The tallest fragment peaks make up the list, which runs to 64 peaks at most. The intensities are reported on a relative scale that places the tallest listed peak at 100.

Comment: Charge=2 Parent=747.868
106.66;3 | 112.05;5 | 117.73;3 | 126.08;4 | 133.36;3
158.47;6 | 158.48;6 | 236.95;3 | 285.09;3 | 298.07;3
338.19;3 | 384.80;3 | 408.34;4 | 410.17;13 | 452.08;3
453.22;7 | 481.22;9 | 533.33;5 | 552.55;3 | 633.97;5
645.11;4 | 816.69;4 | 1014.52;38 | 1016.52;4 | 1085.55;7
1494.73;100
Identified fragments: b4 (410.17); a5 (453.22); b5 (481.22); y10 (1014.52); y11 (1085.55); precursor (1494.73)
Assignment: ANSHAPEAVVEGASR
Chance of being right: 0.60
Measured neutral mass: 1493.721 Da

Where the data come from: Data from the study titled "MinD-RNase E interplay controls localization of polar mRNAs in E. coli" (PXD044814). Biological source: Escherichia coli. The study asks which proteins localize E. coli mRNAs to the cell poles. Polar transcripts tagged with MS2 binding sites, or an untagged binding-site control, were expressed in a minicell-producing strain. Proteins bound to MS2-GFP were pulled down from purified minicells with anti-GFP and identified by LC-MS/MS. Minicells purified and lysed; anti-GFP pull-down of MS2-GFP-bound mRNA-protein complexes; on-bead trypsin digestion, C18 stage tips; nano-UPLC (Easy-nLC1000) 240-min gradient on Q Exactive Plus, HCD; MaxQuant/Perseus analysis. Conditions of this sample: strain: chi1488 (minicell-producing); material: minicells (cell poles); extract: anti-GFP pull-down of MS2-GFP-bound RNA, on-bead tryptic digest. Digestion: trypsin. The instrument in this experiment was Q Exactive Plus. Note that fragments of known charge are reported as if singly charged.